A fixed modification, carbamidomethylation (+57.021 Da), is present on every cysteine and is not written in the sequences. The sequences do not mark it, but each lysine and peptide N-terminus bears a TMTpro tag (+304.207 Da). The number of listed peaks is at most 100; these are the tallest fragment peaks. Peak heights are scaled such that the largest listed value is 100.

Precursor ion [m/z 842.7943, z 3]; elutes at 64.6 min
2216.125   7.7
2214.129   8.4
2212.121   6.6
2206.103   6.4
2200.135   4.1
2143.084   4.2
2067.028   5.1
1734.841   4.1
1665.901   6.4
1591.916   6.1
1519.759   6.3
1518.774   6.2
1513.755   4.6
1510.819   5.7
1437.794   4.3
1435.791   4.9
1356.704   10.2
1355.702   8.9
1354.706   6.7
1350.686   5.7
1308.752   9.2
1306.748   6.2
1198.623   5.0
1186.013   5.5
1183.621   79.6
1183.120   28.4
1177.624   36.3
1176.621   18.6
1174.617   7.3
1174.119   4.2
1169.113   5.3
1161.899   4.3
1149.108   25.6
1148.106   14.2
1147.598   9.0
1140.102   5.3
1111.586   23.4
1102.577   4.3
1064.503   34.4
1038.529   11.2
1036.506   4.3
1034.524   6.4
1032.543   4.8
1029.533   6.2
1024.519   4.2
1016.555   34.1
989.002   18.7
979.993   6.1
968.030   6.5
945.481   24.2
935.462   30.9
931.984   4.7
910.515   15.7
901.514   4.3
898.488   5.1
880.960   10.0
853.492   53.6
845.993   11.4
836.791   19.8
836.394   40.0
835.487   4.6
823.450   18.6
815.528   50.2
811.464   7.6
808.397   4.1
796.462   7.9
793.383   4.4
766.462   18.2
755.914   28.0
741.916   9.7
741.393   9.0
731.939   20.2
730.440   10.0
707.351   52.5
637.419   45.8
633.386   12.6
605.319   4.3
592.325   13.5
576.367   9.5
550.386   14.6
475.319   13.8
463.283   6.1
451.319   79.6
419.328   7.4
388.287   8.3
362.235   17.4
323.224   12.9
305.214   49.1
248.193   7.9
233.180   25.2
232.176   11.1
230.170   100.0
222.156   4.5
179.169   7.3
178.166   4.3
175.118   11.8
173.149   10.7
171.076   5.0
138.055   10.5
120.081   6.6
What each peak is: 305.214 [intact tag], 362.235 [b1+], 451.319 [y1+], 463.283 [b2+], 550.386 [y2+], 592.325 [b3+], 637.419 [y3+], 707.351 [b4+], 755.914 [b8++], 766.462 [y4+], 796.462 [y8++], 808.397 [a5+], 835.487 [y5-H2O+], 836.394 [b5+], 836.791 [prec-H2O+++], 845.993 [y9++], 853.492 [y5+], 880.960 [b10++], 901.514 [y10-H2O++], 910.515 [y10++], 935.462 [b6+], 945.481 [b11++], 968.030 [y11++], 979.993 [b12-H2O++], 989.002 [b12++], 1016.555 [y6+], 1029.533 [b13-H2O++], 1032.543 [y12++], 1038.529 [b13++], 1510.819 [b8+], 1591.916 [y8+]
Best candidate: GTEDEVE[Methyl]KYSESVK - fairly high
Modifications: methylation on E7 | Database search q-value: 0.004 | Source protein: Tropomyosin beta chain (TPM2, P07951) | Organism: Homo sapiens | Stretches of unproven order: E7-K8

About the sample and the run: Origin (species): Homo sapiens. Cleaved with trypsin. MS2 spectra: HCD, acquired on Orbitrap Exploris 480.